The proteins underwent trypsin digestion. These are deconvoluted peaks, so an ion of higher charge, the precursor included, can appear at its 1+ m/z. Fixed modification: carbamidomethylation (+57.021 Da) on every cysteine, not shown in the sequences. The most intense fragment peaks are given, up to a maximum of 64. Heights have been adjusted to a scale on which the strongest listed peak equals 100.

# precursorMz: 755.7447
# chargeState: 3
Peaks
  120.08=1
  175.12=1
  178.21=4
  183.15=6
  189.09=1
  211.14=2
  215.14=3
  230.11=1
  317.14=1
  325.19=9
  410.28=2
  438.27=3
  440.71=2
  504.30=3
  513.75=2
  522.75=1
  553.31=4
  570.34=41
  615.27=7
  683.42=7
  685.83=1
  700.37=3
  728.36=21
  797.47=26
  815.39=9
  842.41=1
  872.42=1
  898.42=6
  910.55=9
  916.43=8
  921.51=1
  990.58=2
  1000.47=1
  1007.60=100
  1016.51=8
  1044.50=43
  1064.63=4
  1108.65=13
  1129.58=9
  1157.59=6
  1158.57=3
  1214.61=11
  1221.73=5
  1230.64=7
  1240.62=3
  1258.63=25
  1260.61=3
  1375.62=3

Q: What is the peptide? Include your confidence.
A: DDRDLISTQITPINIPINAR
Confidence: 99%

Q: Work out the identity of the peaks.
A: 175.12: y1, 183.15: int. PI-CO, 189.09: int. ST, 211.14: int. PI, 215.14: int. IT, 230.11: int. TQ, 317.14: int. STQ, 325.19: int. PIN, 438.27: int. PINI, 504.30: y9++, 513.75: b9-H2O++, 522.75: b9++, 553.31: y5-NH3, 570.34: y5, 615.27: b5, 683.42: y6, 700.37: a6, 728.36: b6, 797.47: y7, 815.39: b7, 898.42: b8-H2O, 910.55: y8, 916.43: b8, 990.58: y9-NH3, 1007.60: y9, 1044.50: b9, 1108.65: y10, 1129.58: a10, 1157.59: b10, 1221.73: y11, 1230.64: a11, 1240.62: b11-H2O, 1258.63: b11